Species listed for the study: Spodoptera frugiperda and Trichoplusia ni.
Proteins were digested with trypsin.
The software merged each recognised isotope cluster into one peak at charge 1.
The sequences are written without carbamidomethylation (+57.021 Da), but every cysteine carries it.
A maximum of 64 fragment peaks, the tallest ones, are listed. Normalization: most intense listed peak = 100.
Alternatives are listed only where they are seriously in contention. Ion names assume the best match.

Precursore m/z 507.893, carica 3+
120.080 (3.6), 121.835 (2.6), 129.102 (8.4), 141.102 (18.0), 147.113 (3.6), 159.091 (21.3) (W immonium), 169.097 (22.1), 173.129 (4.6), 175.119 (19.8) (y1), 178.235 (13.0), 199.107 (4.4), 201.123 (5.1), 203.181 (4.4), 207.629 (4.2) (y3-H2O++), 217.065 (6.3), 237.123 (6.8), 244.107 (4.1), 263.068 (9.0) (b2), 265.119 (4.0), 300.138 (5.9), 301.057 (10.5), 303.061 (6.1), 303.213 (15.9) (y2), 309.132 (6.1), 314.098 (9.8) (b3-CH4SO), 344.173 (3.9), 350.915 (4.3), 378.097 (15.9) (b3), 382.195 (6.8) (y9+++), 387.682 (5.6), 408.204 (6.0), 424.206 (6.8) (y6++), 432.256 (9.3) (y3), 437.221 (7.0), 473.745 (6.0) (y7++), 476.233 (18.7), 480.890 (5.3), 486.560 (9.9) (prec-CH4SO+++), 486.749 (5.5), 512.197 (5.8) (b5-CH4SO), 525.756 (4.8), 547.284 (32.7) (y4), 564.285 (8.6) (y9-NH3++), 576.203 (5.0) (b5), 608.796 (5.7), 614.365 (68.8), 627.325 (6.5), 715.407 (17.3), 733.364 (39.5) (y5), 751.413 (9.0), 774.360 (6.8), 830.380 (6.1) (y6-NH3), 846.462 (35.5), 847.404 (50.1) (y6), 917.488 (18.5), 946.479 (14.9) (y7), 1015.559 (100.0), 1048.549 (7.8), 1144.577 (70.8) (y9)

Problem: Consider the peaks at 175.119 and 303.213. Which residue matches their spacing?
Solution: The peaks are 128.094 apart, matching lysine (K) with residue mass 128.095.

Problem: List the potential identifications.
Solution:
1. M[Oxidation]DDPTVNWDEKR	0.99